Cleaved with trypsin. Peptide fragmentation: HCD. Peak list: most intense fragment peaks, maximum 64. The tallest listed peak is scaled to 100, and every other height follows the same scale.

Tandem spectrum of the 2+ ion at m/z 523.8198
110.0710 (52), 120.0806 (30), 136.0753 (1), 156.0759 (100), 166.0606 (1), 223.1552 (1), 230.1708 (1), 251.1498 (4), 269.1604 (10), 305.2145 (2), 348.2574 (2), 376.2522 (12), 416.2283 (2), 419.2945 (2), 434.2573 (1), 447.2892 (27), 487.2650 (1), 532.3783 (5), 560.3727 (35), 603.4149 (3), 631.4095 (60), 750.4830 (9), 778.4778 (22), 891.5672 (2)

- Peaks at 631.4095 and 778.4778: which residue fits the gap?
  A difference of 147.0683 is observed; it matches phenylalanine (F), residue mass 147.0684.

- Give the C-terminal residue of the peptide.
  Histidine [H].

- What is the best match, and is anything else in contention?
  * [+304.2071]-AAIAFLH	firm

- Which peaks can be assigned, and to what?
  immonium H = 110.0710; immonium F = 120.0806; y1 = 156.0759; y2-H2O = 251.1498; y2 = 269.1604; cleaved tag = 305.2145; a1 = 348.2574; b1 = 376.2522; y3 = 416.2283; a2 = 419.2945; b2 = 447.2892; y4 = 487.2650; a3 = 532.3783; b3 = 560.3727; a4 = 603.4149; b4 = 631.4095; a5 = 750.4830; b5 = 778.4778; b6 = 891.5672